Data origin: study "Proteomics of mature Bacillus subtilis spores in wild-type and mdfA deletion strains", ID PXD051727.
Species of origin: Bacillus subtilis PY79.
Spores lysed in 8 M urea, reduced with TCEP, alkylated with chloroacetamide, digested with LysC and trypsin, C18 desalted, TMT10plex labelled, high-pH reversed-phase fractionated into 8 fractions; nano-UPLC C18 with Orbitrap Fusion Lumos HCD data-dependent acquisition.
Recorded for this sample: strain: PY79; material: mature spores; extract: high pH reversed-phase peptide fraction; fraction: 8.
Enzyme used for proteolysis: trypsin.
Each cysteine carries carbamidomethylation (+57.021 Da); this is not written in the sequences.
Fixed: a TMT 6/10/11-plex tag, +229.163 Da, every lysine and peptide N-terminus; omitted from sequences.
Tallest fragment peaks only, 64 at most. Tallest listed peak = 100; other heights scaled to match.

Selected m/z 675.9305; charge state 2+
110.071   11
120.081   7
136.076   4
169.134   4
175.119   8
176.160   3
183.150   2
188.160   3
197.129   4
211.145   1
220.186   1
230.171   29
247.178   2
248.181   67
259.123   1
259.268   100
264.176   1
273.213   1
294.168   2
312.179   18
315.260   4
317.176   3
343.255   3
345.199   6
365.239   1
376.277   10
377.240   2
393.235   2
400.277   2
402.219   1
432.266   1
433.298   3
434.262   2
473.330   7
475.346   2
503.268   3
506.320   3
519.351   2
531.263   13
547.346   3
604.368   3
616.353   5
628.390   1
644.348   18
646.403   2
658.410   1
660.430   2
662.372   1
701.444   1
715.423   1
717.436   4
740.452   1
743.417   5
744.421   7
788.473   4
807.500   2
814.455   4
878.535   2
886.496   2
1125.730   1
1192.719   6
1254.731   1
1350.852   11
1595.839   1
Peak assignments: 376.277 (y1 +K), 473.330 (y2 +P), 343.255 (b1 +I), 400.277 (b2 +G), 547.346 (b3 +F), 660.430 (b4 +L), 807.500 (b5 +F), 878.535 (b6 +A), 315.260 (a1), 519.351 (a3), 1350.852 (p), 120.081 (immonium F), 230.171 (whole tag)
Proposed sequence: IGFLFAPK
Estimated confidence: probable
Not ruled out: none in contention
Mods: only the fixed ones
Elemental formula: C62[13C]8H109N11[15N]2O13
Theoretical neutral mass: 1349.8477 Da
Share of listed intensity explained: 19%
Bond coverage: 7 of 7
From protein: Probable N-acetyl-LL-diaminopimelate aminotransferase (dapX, P16524)
Location: 240-247
Organism: Bacillus subtilis